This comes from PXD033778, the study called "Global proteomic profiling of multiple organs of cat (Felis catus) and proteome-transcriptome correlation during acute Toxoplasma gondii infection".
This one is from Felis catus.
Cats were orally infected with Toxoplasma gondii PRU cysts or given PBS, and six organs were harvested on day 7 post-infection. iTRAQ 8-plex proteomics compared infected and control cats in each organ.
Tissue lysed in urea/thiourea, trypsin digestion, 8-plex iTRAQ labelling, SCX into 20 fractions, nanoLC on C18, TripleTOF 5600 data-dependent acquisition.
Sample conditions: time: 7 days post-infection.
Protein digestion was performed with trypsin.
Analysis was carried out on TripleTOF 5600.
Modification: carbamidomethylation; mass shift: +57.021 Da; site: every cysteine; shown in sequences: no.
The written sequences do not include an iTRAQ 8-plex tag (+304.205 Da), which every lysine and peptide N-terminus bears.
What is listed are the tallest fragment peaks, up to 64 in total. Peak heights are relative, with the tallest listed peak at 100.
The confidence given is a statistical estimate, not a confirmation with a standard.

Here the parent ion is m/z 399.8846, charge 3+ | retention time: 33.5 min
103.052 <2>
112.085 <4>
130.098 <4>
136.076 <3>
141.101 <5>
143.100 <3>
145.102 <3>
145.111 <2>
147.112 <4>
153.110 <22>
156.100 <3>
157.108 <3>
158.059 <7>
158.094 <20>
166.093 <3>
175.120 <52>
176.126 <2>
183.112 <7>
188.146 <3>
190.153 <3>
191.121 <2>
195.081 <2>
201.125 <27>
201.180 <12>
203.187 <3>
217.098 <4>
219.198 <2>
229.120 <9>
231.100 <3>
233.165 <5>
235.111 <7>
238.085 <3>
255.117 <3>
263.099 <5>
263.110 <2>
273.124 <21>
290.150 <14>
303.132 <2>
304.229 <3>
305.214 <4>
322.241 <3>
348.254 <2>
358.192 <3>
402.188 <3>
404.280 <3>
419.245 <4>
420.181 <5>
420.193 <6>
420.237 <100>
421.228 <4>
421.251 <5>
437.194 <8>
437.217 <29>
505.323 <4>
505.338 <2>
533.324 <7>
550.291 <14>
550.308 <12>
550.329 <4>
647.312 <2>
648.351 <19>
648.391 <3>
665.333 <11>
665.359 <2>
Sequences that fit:
1. DLDIFDR [99%]
Modifications: only the fixed ones
Molecular formula: C46[13C]7H84N13[15N]O17
Theoretical neutral mass: 1196.6344 Da
Matched intensity: 63%
Bond coverage: 6 of 6
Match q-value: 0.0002
Organism: Felis catus
Neutral mass: 1196.632 Da
Ions assigned: 175.120 y1, 290.150 y2, 437.217 y3, 550.291 y4, 665.333 y5, 420.237 b1, 533.324 b2, 648.351 b3, 157.108 y1-H2O, 158.094 y1-NH3, 273.124 y2-NH3, 420.193 y3-NH3, 647.312 y5-H2O, 505.323 a2, 201.125 internal LD-CO, 229.120 internal LD, 305.214 intact tag, 176.126 y1 iso1